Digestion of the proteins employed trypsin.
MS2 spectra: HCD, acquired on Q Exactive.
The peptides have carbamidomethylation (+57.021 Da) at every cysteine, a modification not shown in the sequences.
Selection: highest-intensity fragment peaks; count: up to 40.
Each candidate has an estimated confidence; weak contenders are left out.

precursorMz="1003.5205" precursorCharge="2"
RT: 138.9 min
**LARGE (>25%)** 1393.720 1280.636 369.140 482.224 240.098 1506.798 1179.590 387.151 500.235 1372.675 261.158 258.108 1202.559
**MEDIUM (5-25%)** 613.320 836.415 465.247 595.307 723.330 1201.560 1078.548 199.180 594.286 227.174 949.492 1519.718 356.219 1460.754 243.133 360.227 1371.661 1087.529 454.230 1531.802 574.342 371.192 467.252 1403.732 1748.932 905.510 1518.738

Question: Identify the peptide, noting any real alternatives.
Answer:
- EQELILTTEILEEGFNK | 0.99

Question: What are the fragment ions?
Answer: int LI-CO at 199.180, int LI at 227.174, b2-H2O+ at 240.098, int EL at 243.133, b2+ at 258.108, y2+ at 261.158, int ELI at 356.219, b3-H2O+ at 369.140, int QEL at 371.192, b3+ at 387.151, y4+ at 465.247, b4-H2O+ at 482.224, b4+ at 500.235, y5+ at 594.286, b5-H2O+ at 595.307, b5+ at 613.320, y6+ at 723.330, y7+ at 836.415, y8+ at 949.492, y9+ at 1078.548, y10+ at 1179.590, y11+ at 1280.636, y12+ at 1393.720, y13+ at 1506.798, y15+ at 1748.932

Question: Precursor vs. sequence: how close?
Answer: Calculated m/z: 1003.5201; error: +0.4 ppm.

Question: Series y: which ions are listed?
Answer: y2, y4, y5, y6, y7, y8, y9, y10, y11, y12, y13 and y15.

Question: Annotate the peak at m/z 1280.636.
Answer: m/z 1280.636 represents y11+, namely the last 11 residues (TTEILEEGFNK), charge 1+.